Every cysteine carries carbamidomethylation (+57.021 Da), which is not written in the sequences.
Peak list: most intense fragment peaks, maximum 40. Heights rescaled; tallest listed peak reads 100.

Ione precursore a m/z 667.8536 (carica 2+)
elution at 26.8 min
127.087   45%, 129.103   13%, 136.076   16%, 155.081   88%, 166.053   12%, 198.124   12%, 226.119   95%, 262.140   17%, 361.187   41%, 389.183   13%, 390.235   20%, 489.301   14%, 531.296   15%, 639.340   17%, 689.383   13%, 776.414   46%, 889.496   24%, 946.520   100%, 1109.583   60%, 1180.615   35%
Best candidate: GPAYGLSAEVKN(+0.98)K
Confidence in the match: 0.99
Modified residues: deamidation on N12
Chemical formula: C59H95N15O20
Monoisotopic mass: 1333.6878 Da
Cleavages seen: 10 of 12
From protein: Calponin-1 (CNN1, P51911)
Protein positions: 9-21
Precursor neutral mass: 1333.693 Da
Order not shown by the fragments: A8-E9, N12-K13
Ions assigned: 262.14 [y2] | 390.24 [y3] | 489.30 [y4] | 689.38 [y6] | 776.41 [y7] | 889.50 [y8] | 946.52 [y9] | 1109.58 [y10] | 1180.62 [y11] | 639.34 [y12^2] | 155.08 [b2] | 226.12 [b3] | 389.18 [b4] | 129.10 [y1-H2O] | 127.09 [a2] | 198.12 [a3] | 361.19 [a4] | 136.08 [Y immonium]

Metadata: Sample: Homo sapiens. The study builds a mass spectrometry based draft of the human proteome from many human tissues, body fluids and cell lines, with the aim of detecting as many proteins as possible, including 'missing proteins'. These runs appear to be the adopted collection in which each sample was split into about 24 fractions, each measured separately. The protease here was trypsin. Acquired with HCD fragmentation.